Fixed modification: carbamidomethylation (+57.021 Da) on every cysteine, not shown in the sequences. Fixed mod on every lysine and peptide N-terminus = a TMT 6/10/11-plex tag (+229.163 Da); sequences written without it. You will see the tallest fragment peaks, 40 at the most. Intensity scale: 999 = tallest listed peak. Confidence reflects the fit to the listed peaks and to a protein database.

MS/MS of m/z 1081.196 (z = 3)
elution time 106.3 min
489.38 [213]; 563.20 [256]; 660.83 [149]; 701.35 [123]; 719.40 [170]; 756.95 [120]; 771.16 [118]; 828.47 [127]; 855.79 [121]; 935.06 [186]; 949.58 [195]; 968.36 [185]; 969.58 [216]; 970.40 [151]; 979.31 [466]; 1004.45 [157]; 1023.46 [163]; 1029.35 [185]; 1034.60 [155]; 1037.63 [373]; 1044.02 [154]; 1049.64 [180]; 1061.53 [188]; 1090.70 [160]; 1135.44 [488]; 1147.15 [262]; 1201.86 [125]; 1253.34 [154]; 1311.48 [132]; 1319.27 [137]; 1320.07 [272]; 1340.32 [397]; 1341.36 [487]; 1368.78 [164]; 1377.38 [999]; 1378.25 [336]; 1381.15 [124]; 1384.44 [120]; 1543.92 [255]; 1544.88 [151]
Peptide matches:
- SMDFEEAERSEPTQALELTEDDIK: strong, 90%
PTMs: only the fixed ones; Elemental formula: C132[13C]8H223N31[15N]2O52S; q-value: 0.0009; Protein: Thioredoxin-like protein 1 (TXNL1, O43396); Protein's organism: Homo sapiens; Observed mass: 3240.566 Da; Order not fixed by the main ion series: S1-D3, F4-E6, A7-E8, R9-E11, P12-A15, L16-E17, T19-E20, I23-K24
Assigned peaks: 489.38: y2, 719.40: y4, 949.58: y6, 1037.63: y16²⁺, 1340.32: y21²⁺, 563.20: b3, 968.36: b6, 771.16: b11²⁺, 969.58: b15²⁺, 1090.70: b17²⁺, 1147.15: b18²⁺, 1320.07: b21²⁺, 1377.38: b22²⁺, 701.35: y4-H2O, 1253.34: b20-H2O²⁺

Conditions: Source organism: Homo sapiens. Recorded for this sample: fraction: 5. Enzyme used for proteolysis: trypsin. Peptides were fragmented with CID and the spectra were recorded on Orbitrap Fusion Lumos. MS2 resolution: low (0.5 m/z tolerance).